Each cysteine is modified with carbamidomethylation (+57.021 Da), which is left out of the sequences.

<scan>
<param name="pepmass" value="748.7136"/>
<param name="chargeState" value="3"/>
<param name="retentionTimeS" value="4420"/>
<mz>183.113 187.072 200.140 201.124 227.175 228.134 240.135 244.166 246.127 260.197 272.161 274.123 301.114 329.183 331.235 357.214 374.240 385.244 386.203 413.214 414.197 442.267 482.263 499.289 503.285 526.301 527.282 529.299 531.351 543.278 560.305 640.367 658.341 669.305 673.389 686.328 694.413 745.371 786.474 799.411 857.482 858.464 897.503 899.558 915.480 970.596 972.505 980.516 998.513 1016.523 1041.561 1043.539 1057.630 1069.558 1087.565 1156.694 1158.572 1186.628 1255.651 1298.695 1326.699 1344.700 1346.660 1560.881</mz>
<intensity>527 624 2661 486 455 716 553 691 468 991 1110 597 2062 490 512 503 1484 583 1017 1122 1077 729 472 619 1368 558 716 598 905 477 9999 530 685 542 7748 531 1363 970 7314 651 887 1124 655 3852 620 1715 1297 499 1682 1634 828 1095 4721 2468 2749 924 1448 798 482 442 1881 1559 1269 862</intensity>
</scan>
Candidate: NINAICIVSTDADYYSLALK
Certainty: 99%
Competing matches: none found
Chemical formula: C99H158N24O33S
Precursor mass error: +2.0 ppm
Bond coverage: 14 of 19
Source protein: NYN domain-containing protein (FUT82_03675, A0A0B7GZI4)
Residues: 88-107
Measured neutral mass: 2243.119 Da
Fragment ions: 200.140: a2, 1158.572: y10, 694.413: y6, 972.505: y8, 1346.660: y12, 413.214: b4, 1043.539: y9, 260.197: y2, 531.351: y5, 857.482: y7, 228.134: b2, 799.411: b7, 526.301: b5, 669.305: b6-NH3, 686.328: b6, 331.235: y3
Looks chimeric with: AKELSESLGTAVSAILLGENIK (3+), giving 329.183: b3, 374.240: y3, 442.267: b4, 503.285: y4, 529.299: b5, 560.305: y5, 658.341: b6, 673.389: y6, 745.371: b7, 786.474: y7, 858.464: b8, 899.558: y8, 915.480: b9, 970.596: y9, 1016.523: b10, 1057.630: y10, 1087.565: b11, 1156.694: y11, 1186.628: b12, 1344.700: b14

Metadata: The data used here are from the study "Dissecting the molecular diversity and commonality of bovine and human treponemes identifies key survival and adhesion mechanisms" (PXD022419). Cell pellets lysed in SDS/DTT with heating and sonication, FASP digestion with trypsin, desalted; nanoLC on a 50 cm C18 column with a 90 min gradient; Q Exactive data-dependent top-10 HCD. Sample details: organism: Treponema phagedenis; material: cell pellet. The digestion used trypsin. Instrument: Q Exactive.